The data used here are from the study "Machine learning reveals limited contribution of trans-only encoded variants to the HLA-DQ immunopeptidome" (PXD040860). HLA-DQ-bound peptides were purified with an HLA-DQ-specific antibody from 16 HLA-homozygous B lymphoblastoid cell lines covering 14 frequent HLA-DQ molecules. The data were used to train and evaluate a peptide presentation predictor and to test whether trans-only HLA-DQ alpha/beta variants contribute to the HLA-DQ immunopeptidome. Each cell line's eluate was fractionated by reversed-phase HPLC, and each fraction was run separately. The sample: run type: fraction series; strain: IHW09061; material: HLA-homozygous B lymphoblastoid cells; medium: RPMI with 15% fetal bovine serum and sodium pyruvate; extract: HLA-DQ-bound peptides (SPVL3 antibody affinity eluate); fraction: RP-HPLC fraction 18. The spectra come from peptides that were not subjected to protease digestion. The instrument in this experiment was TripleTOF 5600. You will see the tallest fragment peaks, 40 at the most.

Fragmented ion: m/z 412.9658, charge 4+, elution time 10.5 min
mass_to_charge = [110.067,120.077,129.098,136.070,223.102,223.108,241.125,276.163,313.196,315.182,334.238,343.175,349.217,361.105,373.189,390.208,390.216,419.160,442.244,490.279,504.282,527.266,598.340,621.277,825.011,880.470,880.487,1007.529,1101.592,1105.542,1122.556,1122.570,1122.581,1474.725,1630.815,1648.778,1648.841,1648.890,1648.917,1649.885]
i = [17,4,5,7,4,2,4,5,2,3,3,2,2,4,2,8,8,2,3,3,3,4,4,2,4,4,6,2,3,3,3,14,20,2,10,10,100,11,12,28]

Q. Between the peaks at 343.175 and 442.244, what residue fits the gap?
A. The match is valine (V): gap 99.069, residue mass 99.068.

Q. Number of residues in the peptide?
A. Number of residues: 13.

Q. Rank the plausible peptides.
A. REGVRYFVDHNTR - 99%

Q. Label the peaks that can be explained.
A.
276.163 → y2
315.182 → a3
343.175 → b3
373.189 → y3-NH3
390.208 → y3
442.244 → b4
504.282 → b8^2+
527.266 → y4
598.340 → b5
1007.529 → b8
1105.542 → b9-NH3
1122.570 → b9
1474.725 → b12
1648.841 → precursor

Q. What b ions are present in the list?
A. b3, b4, b5, b8, b9 and b12.

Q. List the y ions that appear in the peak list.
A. y2, y3 and y4.

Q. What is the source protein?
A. NEDD4-like E3 ubiquitin-protein ligase WWP1 (WWP1, Q9H0M0), residues 508 to 520.

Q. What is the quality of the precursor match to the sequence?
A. Calculated m/z 412.9630 implies an error of +6.7 ppm.